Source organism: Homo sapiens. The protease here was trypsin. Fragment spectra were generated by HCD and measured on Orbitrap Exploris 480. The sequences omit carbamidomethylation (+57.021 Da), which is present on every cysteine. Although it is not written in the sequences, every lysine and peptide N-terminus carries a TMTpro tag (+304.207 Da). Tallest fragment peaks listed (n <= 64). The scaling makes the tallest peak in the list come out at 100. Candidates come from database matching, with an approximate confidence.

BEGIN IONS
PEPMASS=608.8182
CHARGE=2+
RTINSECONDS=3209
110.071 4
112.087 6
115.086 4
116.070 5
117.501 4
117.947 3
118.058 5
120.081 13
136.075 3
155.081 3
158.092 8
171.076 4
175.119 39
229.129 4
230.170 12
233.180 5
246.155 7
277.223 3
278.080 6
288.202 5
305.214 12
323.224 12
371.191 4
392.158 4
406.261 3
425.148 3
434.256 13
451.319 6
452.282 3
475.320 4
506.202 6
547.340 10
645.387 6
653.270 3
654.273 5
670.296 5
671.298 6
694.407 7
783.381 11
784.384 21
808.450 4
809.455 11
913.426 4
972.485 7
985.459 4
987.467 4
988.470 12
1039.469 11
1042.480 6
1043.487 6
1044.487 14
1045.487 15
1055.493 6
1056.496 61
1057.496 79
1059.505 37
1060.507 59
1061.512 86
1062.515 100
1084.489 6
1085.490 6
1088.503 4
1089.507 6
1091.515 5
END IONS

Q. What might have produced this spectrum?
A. EIFNM(+31.99)AR
Match confidence: 90%

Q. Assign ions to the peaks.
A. immonium R-NH3 112.09; immonium F 120.08; y1-NH3 158.09; y1 175.12; y2-NH3 229.13; y2 246.16; tag ion 305.21; y3-NH3 392.16; a1 406.26; b1 434.26; y4-NH3 506.20; b2 547.34; y5-NH3 653.27; y5 670.30; b3 694.41; y6 783.38; b4 808.45